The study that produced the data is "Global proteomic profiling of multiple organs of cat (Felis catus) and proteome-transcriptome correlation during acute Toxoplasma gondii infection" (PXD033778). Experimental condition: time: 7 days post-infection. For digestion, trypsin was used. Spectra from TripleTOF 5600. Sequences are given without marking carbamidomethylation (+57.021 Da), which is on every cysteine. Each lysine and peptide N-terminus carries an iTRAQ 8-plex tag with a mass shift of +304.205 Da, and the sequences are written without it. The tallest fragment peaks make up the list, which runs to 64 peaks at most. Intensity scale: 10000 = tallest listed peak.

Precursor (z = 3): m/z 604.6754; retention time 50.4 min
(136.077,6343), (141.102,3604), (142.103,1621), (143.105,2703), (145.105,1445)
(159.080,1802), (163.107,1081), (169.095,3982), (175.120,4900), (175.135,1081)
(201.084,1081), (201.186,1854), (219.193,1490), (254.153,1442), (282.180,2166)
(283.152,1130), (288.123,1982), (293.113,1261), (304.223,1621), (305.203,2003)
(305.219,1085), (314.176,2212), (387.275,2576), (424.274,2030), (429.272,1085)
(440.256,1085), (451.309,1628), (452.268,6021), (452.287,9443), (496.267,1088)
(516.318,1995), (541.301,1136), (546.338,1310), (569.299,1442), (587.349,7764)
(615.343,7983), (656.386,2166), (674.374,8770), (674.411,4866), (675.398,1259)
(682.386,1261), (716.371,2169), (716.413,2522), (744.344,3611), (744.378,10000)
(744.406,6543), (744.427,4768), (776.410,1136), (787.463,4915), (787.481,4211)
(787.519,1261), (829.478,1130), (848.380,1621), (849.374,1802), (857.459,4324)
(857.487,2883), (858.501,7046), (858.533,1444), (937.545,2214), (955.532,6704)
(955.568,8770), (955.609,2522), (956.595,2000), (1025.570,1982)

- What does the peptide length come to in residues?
  Residue count: 13.

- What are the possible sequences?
  FYELPALSAEIVR
Reliability: 0.99
Lower-ranked matches: none found

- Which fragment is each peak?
  imm Y	136.077
int(PA-CO)	141.102
int(PA)	169.095
y1	175.120
int(LPA)	282.180
int(YE)	293.113
y3	387.275
b1	452.287
y4	516.318
y5	587.349
b2	615.343
y6	674.374
b3	744.378
y7	787.463
a4	829.478
b4	857.459
y8	858.501
y9-H2O	937.545
y9	955.568
b6	1025.570